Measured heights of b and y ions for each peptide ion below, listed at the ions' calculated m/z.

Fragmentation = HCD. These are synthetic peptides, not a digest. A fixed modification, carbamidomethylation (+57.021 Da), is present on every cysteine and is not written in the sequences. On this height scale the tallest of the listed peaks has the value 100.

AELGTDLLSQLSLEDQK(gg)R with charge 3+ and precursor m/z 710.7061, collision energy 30
201.087 -> 100.0 = b2
989.501 -> 59.0 = y7
789.385 -> 39.0 = y5
660.342 -> 30.0 = y4
902.469 -> 24.0 = y6
1317.676 -> 24.0 = y10
1102.585 -> 23.0 = y8
908.974 -> 22.0 = y15(2+)
545.315 -> 17.0 = y3
659.341 -> 17.0 = y10(2+)
965.516 -> 17.0 = y16(2+)
715.884 -> 12.0 = y11(2+)
175.119 -> 11.0 = y1
314.171 -> 10.0 = b3
772.426 -> 8.0 = y12(2+)
1230.644 -> 8.0 = y9
417.257 -> 7.0 = y2
829.939 -> 7.0 = y13(2+)
880.463 -> 7.0 = y14(2+)
900.467 -> 7.0 = b9
451.738 -> 6.0 = y6(2+)
495.254 -> 6.0 = y7(2+)
1430.760 -> 6.0 = y11
700.351 -> 5.0 = b7
371.193 -> 4.0 = b4
551.796 -> 4.0 = y8(2+)
615.826 -> 3.0 = y9(2+)
813.435 -> 3.0 = b8
1028.526 -> 3.0 = b10
395.196 -> 2.0 = y5(2+)
273.161 -> 1.0 = y3(2+)

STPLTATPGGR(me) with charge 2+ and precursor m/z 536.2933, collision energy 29
442.253 -> 100.0 = y9(2+)
673.363 -> 91.0 = y7
572.315 -> 32.0 = y6
400.230 -> 31.0 = y4
883.500 -> 27.0 = y9
501.278 -> 25.0 = y5
786.447 -> 17.0 = y8
189.087 -> 6.0 = b2
286.140 -> 3.0 = b3
399.224 -> 3.0 = b4
492.777 -> 2.0 = y10(2+)
393.727 -> 1.0 = y8(2+)

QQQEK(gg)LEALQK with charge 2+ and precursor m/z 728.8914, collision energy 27
701.419 -> 100.0 = y6
459.293 -> 96.0 = y4
588.335 -> 91.0 = y5
1072.600 -> 86.0 = y8
275.171 -> 82.0 = y2
147.113 -> 79.0 = y1
943.557 -> 66.0 = y7
1200.658 -> 62.0 = y9
388.255 -> 52.0 = y3
257.124 -> 43.0 = b2
591.809 -> 40.0 = b9(2+)

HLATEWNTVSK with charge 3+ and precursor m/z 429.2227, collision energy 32
251.150 -> 100.0 = b2
234.145 -> 58.0 = y2
552.278 -> 45.0 = b5
548.304 -> 44.0 = y5
147.113 -> 26.0 = y1
434.261 -> 26.0 = y4
322.187 -> 21.0 = b3
333.213 -> 21.0 = y3
423.235 -> 20.0 = b4
734.383 -> 13.0 = y6
738.357 -> 5.0 = b6
852.400 -> 2.0 = b7
369.682 -> 1.0 = b6(2+)

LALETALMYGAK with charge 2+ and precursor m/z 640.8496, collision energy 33
185.128 -> 100.0 = b2
854.444 -> 93.0 = y8
983.487 -> 67.0 = y9
1096.571 -> 47.0 = y10
438.235 -> 40.0 = y4
753.396 -> 39.0 = y7
569.275 -> 34.0 = y5
682.359 -> 31.0 = y6
275.171 -> 25.0 = y3
298.213 -> 19.0 = b3
1167.608 -> 19.0 = y11
147.113 -> 9.0 = y1
427.255 -> 6.0 = b4
218.150 -> 5.0 = y2
599.340 -> 4.0 = b6
528.303 -> 2.0 = b5